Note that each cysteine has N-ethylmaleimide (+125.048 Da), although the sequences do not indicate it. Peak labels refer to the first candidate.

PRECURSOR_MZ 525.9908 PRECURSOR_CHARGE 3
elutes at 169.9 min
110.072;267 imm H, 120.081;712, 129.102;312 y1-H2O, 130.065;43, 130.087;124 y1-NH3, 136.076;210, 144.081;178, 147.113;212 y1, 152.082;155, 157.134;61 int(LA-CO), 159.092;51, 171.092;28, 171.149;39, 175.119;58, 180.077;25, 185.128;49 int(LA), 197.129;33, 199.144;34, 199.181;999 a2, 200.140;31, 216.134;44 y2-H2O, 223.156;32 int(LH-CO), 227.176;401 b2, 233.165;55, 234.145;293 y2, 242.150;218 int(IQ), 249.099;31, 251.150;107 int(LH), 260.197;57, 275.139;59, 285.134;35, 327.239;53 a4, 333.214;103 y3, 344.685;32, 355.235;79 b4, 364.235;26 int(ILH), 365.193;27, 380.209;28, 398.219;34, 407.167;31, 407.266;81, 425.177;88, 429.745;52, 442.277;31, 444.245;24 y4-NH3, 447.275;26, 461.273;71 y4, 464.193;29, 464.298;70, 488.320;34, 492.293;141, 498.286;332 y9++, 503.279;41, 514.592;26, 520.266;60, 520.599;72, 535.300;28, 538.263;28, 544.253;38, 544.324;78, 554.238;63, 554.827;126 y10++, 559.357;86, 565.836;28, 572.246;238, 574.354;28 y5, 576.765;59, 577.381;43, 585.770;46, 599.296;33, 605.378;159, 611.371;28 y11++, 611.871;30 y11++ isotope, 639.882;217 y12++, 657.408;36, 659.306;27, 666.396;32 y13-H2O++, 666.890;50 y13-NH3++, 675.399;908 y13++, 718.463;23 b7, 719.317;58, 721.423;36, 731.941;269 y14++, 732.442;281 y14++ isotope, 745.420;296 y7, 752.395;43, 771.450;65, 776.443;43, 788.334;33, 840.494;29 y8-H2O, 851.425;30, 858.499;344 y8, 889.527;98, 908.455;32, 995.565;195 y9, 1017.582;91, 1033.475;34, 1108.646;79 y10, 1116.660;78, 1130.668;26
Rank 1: ILAGILHLGNIQVSK, secure
Chemical formula: C72H126N20O19; Monoisotopic mass: 1574.9508 Da; Mass error: -0.2 ppm; Intensity explained: 61%; Bonds covered: 13 of 14; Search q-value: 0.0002; Observed mass: 1574.951 Da; Order taken from the database: G9-N10

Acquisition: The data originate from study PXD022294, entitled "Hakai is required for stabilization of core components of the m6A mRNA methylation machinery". The material is from Drosophila melanogaster. Experimental condition: strain: S2R+; material: cells; genotype: control knockdown (lacZ dsRNA). The protease here was trypsin. Spectra from Q Exactive Plus, fragmentation method HCD.